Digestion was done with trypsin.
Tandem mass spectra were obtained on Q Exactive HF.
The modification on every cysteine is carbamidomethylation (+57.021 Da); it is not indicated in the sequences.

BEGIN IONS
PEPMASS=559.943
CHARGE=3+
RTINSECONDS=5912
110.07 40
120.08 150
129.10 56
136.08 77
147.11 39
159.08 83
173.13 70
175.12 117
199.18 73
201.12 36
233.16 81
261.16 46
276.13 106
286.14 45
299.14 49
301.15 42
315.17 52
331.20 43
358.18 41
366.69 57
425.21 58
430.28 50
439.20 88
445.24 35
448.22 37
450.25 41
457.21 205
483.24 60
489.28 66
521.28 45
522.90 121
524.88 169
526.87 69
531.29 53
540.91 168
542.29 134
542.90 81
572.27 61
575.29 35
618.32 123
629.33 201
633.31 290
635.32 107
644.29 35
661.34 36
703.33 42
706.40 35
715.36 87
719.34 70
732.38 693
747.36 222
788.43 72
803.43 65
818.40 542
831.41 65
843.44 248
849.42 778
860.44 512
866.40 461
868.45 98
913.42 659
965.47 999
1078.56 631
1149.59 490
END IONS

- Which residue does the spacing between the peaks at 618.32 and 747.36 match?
  For a gap of 129.04, the match is glutamate (E), with residue mass 129.04.

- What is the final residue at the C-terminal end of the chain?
  Arginine, R.

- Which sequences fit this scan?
  DAGGEVALFAEEEGKR - 99%

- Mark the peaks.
  y1 +R = 175.12 | y4 +EGK = 489.28 | y5 +E = 618.32 | y6 +E = 747.36 | y7 +A = 818.40 | y8 +F = 965.47 | y8++ = 483.24 | y9 +L = 1078.56 | y10 +A = 1149.59 | y5-NH3++ = 301.15 | a2 = 159.08 | LF-CO internal = 233.16 | LF internal = 261.16 | GEV internal = 286.14 | EGK internal = 315.17 | imm(F) = 120.08

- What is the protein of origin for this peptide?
  Transcription elongation factor SPT6 (BN1205_092990, B6K9Y2, Toxoplasma gondii), residues 1109 to 1124.

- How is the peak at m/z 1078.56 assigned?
  Assignment for m/z 1078.56: y9, i.e. the last 9 residues (LFAEEEGKR), charge 1+.

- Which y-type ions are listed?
  y1, y4, y5, y6, y7, y8, y9 and y10.

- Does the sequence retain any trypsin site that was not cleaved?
  The number of missed sites is 1: after K15.